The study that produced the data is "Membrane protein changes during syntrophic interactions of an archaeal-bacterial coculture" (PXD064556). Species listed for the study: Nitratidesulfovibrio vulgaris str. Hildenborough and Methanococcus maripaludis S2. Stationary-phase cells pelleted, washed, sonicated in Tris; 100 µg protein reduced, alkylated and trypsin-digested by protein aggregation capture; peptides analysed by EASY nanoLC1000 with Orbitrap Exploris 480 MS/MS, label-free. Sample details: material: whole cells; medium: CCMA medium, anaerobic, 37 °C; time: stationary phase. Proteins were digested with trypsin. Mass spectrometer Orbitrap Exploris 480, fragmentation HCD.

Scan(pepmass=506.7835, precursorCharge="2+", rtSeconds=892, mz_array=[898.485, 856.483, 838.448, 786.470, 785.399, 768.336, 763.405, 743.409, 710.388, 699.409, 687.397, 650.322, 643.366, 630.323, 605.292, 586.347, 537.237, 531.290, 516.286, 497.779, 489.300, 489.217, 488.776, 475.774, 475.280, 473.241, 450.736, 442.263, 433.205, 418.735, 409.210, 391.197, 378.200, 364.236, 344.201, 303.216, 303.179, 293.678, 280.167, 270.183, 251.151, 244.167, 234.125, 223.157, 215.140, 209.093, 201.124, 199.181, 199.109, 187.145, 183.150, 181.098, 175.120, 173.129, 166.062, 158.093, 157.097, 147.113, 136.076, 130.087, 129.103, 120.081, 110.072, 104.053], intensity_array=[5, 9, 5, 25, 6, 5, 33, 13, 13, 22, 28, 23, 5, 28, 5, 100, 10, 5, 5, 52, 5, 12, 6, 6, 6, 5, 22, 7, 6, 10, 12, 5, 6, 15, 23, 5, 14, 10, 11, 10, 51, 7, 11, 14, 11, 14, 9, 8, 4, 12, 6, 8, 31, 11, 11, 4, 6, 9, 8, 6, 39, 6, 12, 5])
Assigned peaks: y1-NH3 (158.093) | y1 (175.120) | a2 (199.109) | b2-H2O (209.093) | y4^2 (293.678) | y2 (303.216) | y5^2 (344.201) | b4-H2O (409.210) | y7^2 (442.263) | y3 (489.300) | precursor-H2O^2 (497.779) | y4 (586.347) | y5 (687.397) | y6 (786.470) | b7 (838.448)
What it could be:
1. EPVTPWKR: 99%
Chemical formula: C47H73N13O12 | Error: +2.3 ppm | Cleavages seen: 7 of 7